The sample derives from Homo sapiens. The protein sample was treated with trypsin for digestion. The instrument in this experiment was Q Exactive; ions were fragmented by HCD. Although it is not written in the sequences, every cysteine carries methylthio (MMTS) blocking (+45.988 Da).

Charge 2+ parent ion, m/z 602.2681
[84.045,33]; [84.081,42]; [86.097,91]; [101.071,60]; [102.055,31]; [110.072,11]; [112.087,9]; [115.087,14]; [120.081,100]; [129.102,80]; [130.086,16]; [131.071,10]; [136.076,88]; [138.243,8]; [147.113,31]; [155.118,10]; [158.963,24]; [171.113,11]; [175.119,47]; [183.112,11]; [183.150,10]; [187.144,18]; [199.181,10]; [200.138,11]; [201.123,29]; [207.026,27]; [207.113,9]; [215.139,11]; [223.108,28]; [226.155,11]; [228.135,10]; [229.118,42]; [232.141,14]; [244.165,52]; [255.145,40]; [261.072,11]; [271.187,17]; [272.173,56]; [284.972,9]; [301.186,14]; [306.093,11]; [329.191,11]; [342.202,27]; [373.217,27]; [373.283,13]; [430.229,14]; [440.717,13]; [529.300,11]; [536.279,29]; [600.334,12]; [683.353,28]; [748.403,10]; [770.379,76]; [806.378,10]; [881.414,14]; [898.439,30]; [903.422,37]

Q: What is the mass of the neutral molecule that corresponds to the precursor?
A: Subtract 1.00728 from the m/z and multiply the result by 2: 1202.522 Da.

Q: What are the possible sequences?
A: CGVQSFYTPR (confident, 99%)

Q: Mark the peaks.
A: 120.081 is imm(F), 136.076 is imm(Y), 770.379 is y6, 101.071 is imm(Q), 272.173 is y2, 175.119 is y1, 255.145 is y2-NH3, 84.045 is imm(Q-NH3), 898.439 is y7, 536.279 is y4, 683.353 is y5, 207.026 is b2, 373.217 is y3, 881.414 is y7-NH3, 440.717 is y7-H2O^2+, 306.093 is b3, 112.087 is imm(R-NH3)

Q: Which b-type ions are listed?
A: b2 and b3.